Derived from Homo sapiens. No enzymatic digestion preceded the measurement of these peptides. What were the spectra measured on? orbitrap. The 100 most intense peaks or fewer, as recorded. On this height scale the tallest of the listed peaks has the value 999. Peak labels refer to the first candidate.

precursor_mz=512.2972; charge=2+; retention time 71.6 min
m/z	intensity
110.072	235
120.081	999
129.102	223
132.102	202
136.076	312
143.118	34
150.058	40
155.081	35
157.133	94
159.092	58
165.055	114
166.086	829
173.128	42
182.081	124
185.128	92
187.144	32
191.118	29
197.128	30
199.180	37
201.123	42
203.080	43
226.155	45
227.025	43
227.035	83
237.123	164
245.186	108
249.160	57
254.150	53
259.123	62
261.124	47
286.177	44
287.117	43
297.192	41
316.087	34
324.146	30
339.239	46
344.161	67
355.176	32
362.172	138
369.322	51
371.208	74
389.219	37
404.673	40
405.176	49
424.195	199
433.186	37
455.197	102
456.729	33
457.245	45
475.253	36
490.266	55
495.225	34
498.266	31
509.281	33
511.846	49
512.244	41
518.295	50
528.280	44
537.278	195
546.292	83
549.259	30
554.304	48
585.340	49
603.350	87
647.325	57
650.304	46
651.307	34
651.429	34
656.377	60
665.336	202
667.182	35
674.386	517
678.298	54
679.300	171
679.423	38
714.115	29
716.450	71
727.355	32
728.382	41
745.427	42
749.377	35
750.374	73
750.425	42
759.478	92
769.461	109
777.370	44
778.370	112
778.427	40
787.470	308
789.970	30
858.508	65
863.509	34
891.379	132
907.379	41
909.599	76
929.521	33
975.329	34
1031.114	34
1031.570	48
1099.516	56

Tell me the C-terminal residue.
F, phenylalanine.

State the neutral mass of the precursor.
Result 1022.580 Da; calc: (m/z − 1.00728) × 2.

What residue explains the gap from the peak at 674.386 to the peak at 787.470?
Peak-to-peak difference 113.084; matches leucine or isoleucine (L/I), residue mass 113.084.

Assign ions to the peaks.
m/z 166.09: y1 +F
m/z 237.12: y2 +A
m/z 226.16: b2 +KP
m/z 389.22: b3 +Y
m/z 490.27: b4 +T
m/z 603.35: b5 +L
m/z 674.39: b6 +A
m/z 787.47: b7 +L
m/z 858.51: b8 +A
m/z 371.21: b3-H2O
m/z 585.34: b5-H2O
m/z 656.38: b6-H2O
m/z 769.46: b7-H2O
m/z 759.48: a7
m/z 157.13: int(LA-CO)
m/z 185.13: int(LA)
m/z 261.12: int(PY)
m/z 286.18: int(TLA)
m/z 344.16: int(PYT-H2O)
m/z 362.17: int(PYT)
m/z 475.25: int(PYTL)
m/z 546.29: int(PYTLA)
m/z 120.08: F immonium
m/z 136.08: Y immonium

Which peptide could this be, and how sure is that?
KPYTLALAF (very strong)

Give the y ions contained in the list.
y1 and y2.